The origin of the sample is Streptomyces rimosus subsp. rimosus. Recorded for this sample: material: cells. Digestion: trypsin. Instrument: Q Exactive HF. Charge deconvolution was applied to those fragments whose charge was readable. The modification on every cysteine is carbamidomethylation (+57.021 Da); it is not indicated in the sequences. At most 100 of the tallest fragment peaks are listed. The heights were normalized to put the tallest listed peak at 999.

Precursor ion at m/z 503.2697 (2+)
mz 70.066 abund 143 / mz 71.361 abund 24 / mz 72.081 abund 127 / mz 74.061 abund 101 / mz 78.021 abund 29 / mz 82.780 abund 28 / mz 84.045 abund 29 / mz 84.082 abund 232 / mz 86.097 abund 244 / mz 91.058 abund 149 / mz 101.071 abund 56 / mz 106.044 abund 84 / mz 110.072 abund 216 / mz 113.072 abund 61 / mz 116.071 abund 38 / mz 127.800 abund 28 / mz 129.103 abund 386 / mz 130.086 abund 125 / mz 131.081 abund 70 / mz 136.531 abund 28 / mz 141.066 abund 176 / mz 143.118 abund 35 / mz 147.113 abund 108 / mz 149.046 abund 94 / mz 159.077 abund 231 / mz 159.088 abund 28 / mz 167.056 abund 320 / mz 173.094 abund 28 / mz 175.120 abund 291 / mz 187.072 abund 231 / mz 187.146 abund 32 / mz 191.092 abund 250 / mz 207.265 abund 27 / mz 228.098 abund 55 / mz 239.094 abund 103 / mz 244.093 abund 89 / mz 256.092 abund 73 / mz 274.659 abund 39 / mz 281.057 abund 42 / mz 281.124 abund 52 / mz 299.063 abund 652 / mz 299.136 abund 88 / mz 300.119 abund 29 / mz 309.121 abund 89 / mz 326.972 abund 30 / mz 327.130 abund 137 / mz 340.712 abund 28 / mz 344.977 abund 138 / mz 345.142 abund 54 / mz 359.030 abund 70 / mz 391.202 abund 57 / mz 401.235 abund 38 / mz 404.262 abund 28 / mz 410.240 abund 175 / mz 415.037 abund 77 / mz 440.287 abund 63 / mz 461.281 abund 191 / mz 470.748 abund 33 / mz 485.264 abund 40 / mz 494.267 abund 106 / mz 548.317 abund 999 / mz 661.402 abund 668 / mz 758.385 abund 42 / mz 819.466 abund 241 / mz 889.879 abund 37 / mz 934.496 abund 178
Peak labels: y(1) 175.120 | y(3) 404.262 | y(4) 461.281 | y(5) 548.317 | y(5)++ 274.659 | y(6) 661.402 | y(8) 819.466 | y(8)++ 410.240 | y(9) 934.496 | b(2) 187.072 | b(3) 244.093 | b(4) 345.142 | y(8)-H2O++ 401.235 | b(4)-H2O 327.130 | a(2) 159.077 | p-H2O++ 494.267 | immonium T 74.061 | immonium K-NH3 84.082 | immonium L/I 86.097
Sequences that fit:
* ADGTLSGTKR - 0.99
PTMs: none; Theoretical neutral mass: 1004.5251 Da; Mass error: -0.2 ppm; Explained intensity: 49%; Bonds covered: 8 of 9; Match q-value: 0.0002; Observed mass: 1004.525 Da; Residues whose order the peaks leave open: T8-K9